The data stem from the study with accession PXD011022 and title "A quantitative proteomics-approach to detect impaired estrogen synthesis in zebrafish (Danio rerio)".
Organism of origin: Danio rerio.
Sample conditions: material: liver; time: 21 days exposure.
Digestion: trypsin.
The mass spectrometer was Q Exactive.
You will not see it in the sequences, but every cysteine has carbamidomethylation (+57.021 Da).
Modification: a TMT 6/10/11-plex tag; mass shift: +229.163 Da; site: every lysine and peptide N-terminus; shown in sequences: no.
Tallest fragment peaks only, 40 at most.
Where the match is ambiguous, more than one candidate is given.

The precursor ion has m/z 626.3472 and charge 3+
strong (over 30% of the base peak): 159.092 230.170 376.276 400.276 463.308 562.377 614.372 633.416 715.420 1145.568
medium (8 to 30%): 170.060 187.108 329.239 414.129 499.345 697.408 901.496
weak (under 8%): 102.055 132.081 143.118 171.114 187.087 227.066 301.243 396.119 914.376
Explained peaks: 102.06 -> imm E, 143.12 -> internal AV-CO, 159.09 -> imm W, 171.11 -> internal AV, 187.11 -> internal VS, 230.17 -> intact tag, 301.24 -> a1, 329.24 -> b1, 376.28 -> y1, 400.28 -> b2, 463.31 -> y2, 499.35 -> b3, 562.38 -> y3, 614.37 -> b4, 633.42 -> y4, 697.41 -> b5-H2O, 715.42 -> b5, 901.50 -> b6, 1145.57 -> b8
Suggested sequence: VAVDTWEDVAVSK (prob. 0.99)
Elemental formula: C79[13C]8H139N17[15N]2O26
Theoretical neutral mass: 1876.0348 Da
Matched intensity: 94%
Protein: Collagen alpha-6(VI) chain isoform X1 (LOC100535278, A0AC58H351)
Location: 599-611
Organism: Danio rerio
Measured neutral mass: 1876.020 Da
Residues the ladder does not order: E7-D8